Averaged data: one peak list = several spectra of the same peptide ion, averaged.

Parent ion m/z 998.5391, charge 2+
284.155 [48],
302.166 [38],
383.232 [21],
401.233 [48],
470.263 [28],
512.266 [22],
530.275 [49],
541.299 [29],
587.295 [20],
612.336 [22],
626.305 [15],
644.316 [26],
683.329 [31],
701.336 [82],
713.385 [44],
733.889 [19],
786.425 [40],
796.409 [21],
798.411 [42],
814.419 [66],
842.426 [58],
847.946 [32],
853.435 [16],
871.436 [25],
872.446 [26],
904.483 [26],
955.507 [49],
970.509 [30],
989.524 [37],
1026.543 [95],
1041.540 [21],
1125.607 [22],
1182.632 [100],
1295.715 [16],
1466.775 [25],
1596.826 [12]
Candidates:
* STLVEGGGIGVAIETAASHVK - very strong, 99%
Elemental formula: C86H146N24O30; Calculated mass: 1995.0637 Da; Share of listed intensity explained: 99%; Stretches of unproven order: S1-T2, H19-K21
Ion assignments:
284.155 [48] (b3-H2O),
302.166 [38] (b3),
383.232 [21] (y3),
401.233 [48] (b4),
470.263 [28] (y4),
512.266 [22] (b5-H2O),
530.275 [49] (b5),
541.299 [29] (y5),
587.295 [20] (b6),
612.336 [22] (y6),
626.305 [15] (b7-H2O),
644.316 [26] (b7),
683.329 [31] (b8-H2O),
701.336 [82] (b8),
713.385 [44] (y7),
733.889 [19] (y16^2),
786.425 [40] (a9),
796.409 [21] (b9-H2O),
798.411 [42] (y17^2),
814.419 [66] (b9),
842.426 [58] (y8),
847.946 [32] (y18^2),
853.435 [16] (b10-H2O),
871.436 [25] (b10),
872.446 [26] (b10+i),
904.483 [26] (y19^2),
955.507 [49] (y9),
970.509 [30] (b11),
989.524 [37] (parent-H2O^2),
1026.543 [95] (y10),
1041.540 [21] (b12),
1125.607 [22] (y11),
1182.632 [100] (y12),
1295.715 [16] (y13),
1466.775 [25] (y16),
1596.826 [12] (none)

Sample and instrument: organism=Zea mays. Peptides were fragmented with CID.